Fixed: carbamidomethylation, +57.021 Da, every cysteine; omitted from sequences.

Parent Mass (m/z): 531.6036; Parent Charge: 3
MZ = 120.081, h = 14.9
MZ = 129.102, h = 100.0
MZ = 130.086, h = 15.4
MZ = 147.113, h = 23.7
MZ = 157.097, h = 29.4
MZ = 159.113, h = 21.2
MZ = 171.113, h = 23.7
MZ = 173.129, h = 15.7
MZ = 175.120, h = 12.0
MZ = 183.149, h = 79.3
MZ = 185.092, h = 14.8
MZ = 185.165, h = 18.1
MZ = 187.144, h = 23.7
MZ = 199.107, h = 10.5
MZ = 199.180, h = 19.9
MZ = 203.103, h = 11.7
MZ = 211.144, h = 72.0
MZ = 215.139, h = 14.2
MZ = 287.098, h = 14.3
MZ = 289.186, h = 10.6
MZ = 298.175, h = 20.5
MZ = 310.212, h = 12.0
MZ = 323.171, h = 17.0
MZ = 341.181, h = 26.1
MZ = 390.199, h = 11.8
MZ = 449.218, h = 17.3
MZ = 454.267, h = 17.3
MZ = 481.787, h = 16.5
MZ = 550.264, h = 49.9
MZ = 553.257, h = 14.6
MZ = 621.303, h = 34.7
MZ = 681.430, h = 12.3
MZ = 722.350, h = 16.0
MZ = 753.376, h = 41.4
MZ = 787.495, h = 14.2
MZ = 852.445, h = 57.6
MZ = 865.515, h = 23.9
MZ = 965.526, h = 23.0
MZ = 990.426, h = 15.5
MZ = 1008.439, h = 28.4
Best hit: GVTTIIGGGDTATCAAK
Estimated confidence: confident
Modifications: only the fixed ones
Error: +0.9 ppm
Bonds covered: 8 of 16
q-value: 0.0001
Protein: Phosphoglycerate kinase (PSYICH_LOCUS11783, A0A9P0D9P9)
Location: 393-409
Taxon: Psylliodes chrysocephalus
Order taken from the database: G1-V2, T3-I6, G7-D10
Ions assigned:
mz,ion
129.102,a2
130.086,y1-NH3
147.113,y1
157.097,b2
287.098,GGGD internal
289.186,y3
341.181,b4-H2O
449.218,y4
454.267,b5-H2O
550.264,y5
621.303,y6
722.350,y7
990.426,y11-H2O
1008.439,y11

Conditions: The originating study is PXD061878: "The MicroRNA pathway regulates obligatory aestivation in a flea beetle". The sample derives from Psylliodes chrysocephalus. Experimental condition: material: whole body, adult females (pool of 4). Proteins were subjected to digestion with trypsin. Tandem mass spectra were obtained on Q Exactive by means of HCD fragmentation.